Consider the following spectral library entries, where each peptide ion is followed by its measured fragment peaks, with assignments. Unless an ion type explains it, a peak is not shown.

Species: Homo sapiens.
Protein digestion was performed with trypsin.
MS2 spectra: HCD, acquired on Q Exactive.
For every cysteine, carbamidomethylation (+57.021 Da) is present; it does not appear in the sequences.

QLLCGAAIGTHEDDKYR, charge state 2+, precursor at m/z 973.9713
#1 175.1188 41 <y1>
#2 214.1549 47 <a2>
#3 218.0604 5 <int(CG)>
#4 224.1391 21 <b2-H2O>
#5 225.1241 9 <b2-NH3>
#6 242.1495 56 <b2>
#7 274.1215 8 <int(LC)>
#8 289.0972 24 <int(CGA)>
#9 337.2240 11 <b3-H2O>
#10 355.2346 39 <b3>
#11 360.1322 18 <int(CGAA)>
#12 402.1808 11 <int(LCGA)>
#13 466.2769 58 <y3>
#14 555.2590 23 <b5-NH3>
#15 581.3032 38 <y4>
#16 626.2942 19 <b6-NH3>
#17 652.8176 4 <y11++>
#18 696.3334 23 <y5>
#19 714.3604 10 <b7>
#20 716.8447 5 <y13++>
#21 796.8622 11 <y14++>
#22 825.3751 13 <y6>
#23 853.4030 5 <y15++>
#24 962.4260 20 <y7>
#25 964.9659 17 <precursor-H2O++>
#26 965.4600 32 <precursor-NH3++>
#27 1063.4838 15 <y8>
#28 1120.4990 100 <y9>
#29 1233.5798 44 <y10>
#30 1304.6265 40 <y11>
#31 1375.6675 13 <y12>
#32 1432.6848 44 <y13>
#33 1575.6917 9 <y14-NH3>
#34 1592.7124 44 <y14>
#35 1705.7888 23 <y15>
Conf.: near certain